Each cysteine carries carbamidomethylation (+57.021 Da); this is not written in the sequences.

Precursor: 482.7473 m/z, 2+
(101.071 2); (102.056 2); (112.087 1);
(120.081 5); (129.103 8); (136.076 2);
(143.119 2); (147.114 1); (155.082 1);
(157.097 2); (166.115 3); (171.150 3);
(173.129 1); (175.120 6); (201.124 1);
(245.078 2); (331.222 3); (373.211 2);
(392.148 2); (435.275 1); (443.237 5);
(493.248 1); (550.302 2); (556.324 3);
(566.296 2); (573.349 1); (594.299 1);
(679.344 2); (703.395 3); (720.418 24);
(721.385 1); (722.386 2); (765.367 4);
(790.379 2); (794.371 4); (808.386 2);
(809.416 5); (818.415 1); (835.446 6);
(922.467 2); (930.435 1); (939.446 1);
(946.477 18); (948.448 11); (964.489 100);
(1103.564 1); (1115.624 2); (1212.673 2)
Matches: {"EDFLRER": "high"}
Modified residues: none
Calculated monoisotopic mass: 963.4774 Da
Error: +2.7 ppm
Backbone bonds with an ion: 4 of 6
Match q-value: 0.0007
Protein match: TBC1 domain family member 2B (TBC1D2B, Q9UPU7)
Residues: 940-946
Taxon: Homo sapiens
Precursor neutral mass: 963.480 Da
Fragment assignments: 102.056 a1, 112.087 imm. R-NH3, 120.081 imm. F, 175.120 y1, 245.078 b2, 392.148 b3, 443.237 y3-NH3, 556.324 y4-NH3, 573.349 y4, 703.395 y5-NH3, 720.418 y5, 790.379 b6, 818.415 y6-NH3, 835.446 y6, 964.489 p

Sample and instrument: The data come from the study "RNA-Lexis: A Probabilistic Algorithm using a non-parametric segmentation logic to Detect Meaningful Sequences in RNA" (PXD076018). Sample from Homo sapiens. Digest: trypsin. Acquisition was done on Orbitrap Exploris 480. Charge deconvolution was applied to those fragments whose charge was readable.